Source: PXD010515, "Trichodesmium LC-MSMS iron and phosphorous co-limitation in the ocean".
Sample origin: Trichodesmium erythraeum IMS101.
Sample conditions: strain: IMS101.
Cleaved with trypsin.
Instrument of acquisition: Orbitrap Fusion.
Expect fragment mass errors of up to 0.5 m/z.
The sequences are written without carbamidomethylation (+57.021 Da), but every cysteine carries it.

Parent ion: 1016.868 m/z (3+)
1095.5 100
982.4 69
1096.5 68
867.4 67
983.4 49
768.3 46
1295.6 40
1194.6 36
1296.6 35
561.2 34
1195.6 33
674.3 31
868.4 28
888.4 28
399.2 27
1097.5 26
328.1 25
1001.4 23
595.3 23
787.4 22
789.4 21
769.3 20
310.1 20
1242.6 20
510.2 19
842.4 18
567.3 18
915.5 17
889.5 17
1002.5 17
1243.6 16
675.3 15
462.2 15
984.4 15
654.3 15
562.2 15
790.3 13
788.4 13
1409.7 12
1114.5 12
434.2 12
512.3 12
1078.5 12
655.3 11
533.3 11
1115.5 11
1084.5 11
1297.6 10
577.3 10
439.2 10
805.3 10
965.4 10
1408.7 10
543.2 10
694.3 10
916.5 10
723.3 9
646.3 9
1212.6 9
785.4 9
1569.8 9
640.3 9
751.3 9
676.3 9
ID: VDLPSGGYVIIQPTEALTVIDVNSGSFTR
Confidence in the match: very high, 99%
Elemental formula: C136H218N34O45
Intensity explained: 69%
Bond coverage: 20 of 28
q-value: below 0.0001
Protein: Ribonuclease, Rne/Rng family (Tery_0483, Q118Y5)
Species: Trichodesmium erythraeum
Fragment assignments: 510.2: y4, 567.3: y5, 654.3: y6, 768.3: y7, 867.4: y8, 434.2: y8 2+, 982.4: y9, 1095.5: y10, 1194.6: y11, 1295.6: y12, 1408.7: y13, 805.3: y15 2+, 1212.6: y22 2+, 328.1: b3, 512.3: b5, 789.4: b8, 888.4: b9, 1001.4: b10, 1114.5: b11, 1242.6: b12, 1569.8: b15, 785.4: b15 2+, 751.3: y7-NH3, 1078.5: y10-NH3, 310.1: b3-H2O, 769.3: y7 isotope, 790.3: b8 isotope, 868.4: y8 isotope, 889.5: b9 isotope, 983.4: y9 isotope, 1002.5: b10 isotope, 1096.5: y10 isotope, 1195.6: y11 isotope, 1243.6: b12 isotope, 1296.6: y12 isotope